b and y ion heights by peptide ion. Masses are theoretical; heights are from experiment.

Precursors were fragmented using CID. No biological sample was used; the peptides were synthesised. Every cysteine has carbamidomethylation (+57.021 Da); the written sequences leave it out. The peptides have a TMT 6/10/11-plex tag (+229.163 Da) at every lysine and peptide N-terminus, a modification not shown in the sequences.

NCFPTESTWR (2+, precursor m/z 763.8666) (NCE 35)
339.6639 1 y5(2+)
344.2131 33 b1
361.1983 11 y2
462.2459 4 y3
504.2438 46 b2
549.2780 100 y4
651.3122 89 b3
678.3206 5 y5
748.3650 12 b4
779.3682 4 y6
849.4127 22 b5
876.4210 98 y7
978.4553 89 b6
1023.4894 39 y8
1065.4873 21 b7
1166.5349 41 b8
1183.5200 28 y9
1352.6143 22 b9

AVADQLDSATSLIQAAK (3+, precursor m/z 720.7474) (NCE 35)
376.2757 69 y1
400.2757 3 b2
447.3128 100 y2
471.3128 3 b3
518.3500 47 y3
530.8318 3 y8(2+)
586.3398 8 b4
609.8664 3 y10(2+)
646.4086 61 y4
667.3799 8 y11(2+)
759.4926 72 y5
827.4824 8 b6
845.4647 6 y14(2+)
872.5767 6 y6
942.5094 8 b7
959.6087 3 y7
1100.5785 6 b9
1201.6262 6 b10
1401.7423 3 b12
1514.8263 3 b13

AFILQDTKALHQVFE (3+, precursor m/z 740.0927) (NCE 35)
295.1288 4 y2
448.2757 2 b2
522.2559 4 y4
561.3598 8 b3
651.3744 8 y9(2+)
659.3148 13 y5
674.4438 8 b4
688.4211 15 b8(2+)
708.8879 2 y10(2+)
723.9397 21 b9(2+)
772.3988 4 y6
780.4817 100 b10(2+)
802.5024 2 b5
843.4359 2 y7
849.0112 40 b11(2+)
913.0405 8 b12(2+)
917.5294 19 b6
959.5354 2 y14(2+)
962.5746 9 b13(2+)

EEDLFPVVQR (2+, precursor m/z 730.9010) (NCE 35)
303.1775 1 y2
359.2128 8 b1
402.2459 2 y3
487.2769 1 y8(2+)
488.2554 13 b2
598.3671 23 y5
603.2823 93 b3
716.3664 21 b4
745.4355 15 y6
858.5196 100 y7
863.4348 56 b5
960.4876 4 b6
973.5466 18 y8
1059.5560 20 b7
1102.5891 16 y9
1158.6244 11 b8
1286.6830 9 b9

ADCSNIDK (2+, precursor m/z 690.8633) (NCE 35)
301.2073 6 b1
359.7185 5 y4(2+)
376.2757 66 y1
403.2345 13 y5(2+)
416.2343 47 b2
483.2498 3 y6(2+)
491.3027 9 y2
576.2649 10 b3
604.3867 6 y3
663.2969 8 b4
718.4297 8 y4
777.3398 8 b5
805.4617 10 y5
890.4240 5 b6
965.4924 39 y6
1005.4509 100 b7
1080.5193 15 y7

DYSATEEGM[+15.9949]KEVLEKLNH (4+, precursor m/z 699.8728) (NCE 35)
270.1197 2 y2
345.1971 2 b1
370.7345 2 y4(2+)
383.2037 2 y3
435.2558 1 y5(2+)
491.7978 3 y6(2+)
508.2605 2 b2
523.3239 2 y9(3+)
591.3429 3 y11(3+)
595.2925 2 b3
605.8533 3 y8(2+)
634.3571 4 y12(3+)
666.3297 8 b4
677.3713 10 y13(3+)
734.7328 1 y15(3+)
740.4617 3 y4
763.7435 2 y16(3+)
767.3773 4 b5
784.4822 11 y9(2+)
793.8923 4 b10(2+)
805.4291 32 b15(3+)
818.0980 2 y17(3+)
843.1238 41 b16(3+)
857.9999 2 y10(2+)
858.4136 12 b11(2+)
869.5042 7 y5
881.1381 100 b17(3+)
886.5107 4 y11(2+)
896.4199 7 b6
907.9478 8 b12(2+)
951.0320 1 y12(2+)
964.4898 4 b13(2+)
982.5883 4 y6
1025.4625 4 b7
1029.0111 3 b14(2+)
1081.6567 1 y7
1082.4840 1 b8

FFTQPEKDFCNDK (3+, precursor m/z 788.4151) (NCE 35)
376.2757 43 y1
377.2386 20 b1
491.3027 3 y2
514.2394 2 y6(2+)
524.3070 10 b2
605.3456 5 y3
625.3547 12 b3
668.8869 13 b7(2+)
692.8684 32 y7(2+)
726.4004 96 b8(2+)
753.4133 30 b4
757.3897 27 y8(2+)
765.3763 12 y4
799.9346 4 b9(2+)
805.9161 48 y9(2+)
869.9454 9 y10(2+)
879.9499 3 b10(2+)
912.4446 46 y5
920.4692 24 y11(2+)
936.9714 8 b11(2+)
979.5087 10 b6
994.4849 100 b12(2+)
1027.4716 12 y6
1384.7295 1 y7
1451.7935 2 b8
1610.8248 2 y9

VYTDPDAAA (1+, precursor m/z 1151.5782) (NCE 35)
329.2386 1 b1
492.3019 6 b2
593.3496 5 b3
708.3766 100 b4
823.3469 1 y8
920.4563 37 b6
991.4934 15 b7
1062.5305 22 b8

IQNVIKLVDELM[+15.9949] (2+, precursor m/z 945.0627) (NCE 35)
343.2543 4 b1
471.3128 4 b2
577.8867 14 b6(2+)
585.3558 6 b3
634.4288 24 b7(2+)
684.4242 48 b4
735.3593 1 y6
741.4764 100 b9(2+)
797.5082 13 b5
805.9977 65 b10(2+)
862.5397 54 b11(2+)
1092.6172 4 y7
1154.7661 6 b6
1205.7013 5 y8
1267.8502 3 b7
1304.7697 1 y9
1366.9186 4 b8
1418.8126 2 y10
1481.9456 2 b9
1546.8712 2 y11
1610.9882 1 b10

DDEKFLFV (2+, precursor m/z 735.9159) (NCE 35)
345.1971 14 b1
441.7862 2 y5(2+)
460.2241 62 b2
473.7659 9 b4(2+)
506.3075 4 y6(2+)
525.3071 1 y4
547.3001 46 b5(2+)
589.2667 45 b3
603.8422 100 b6(2+)
677.3764 91 b7(2+)
882.5651 15 y5
946.5246 1 b4
1011.6076 48 y6
1093.5930 3 b5
1126.6345 12 y7
1206.6770 2 b6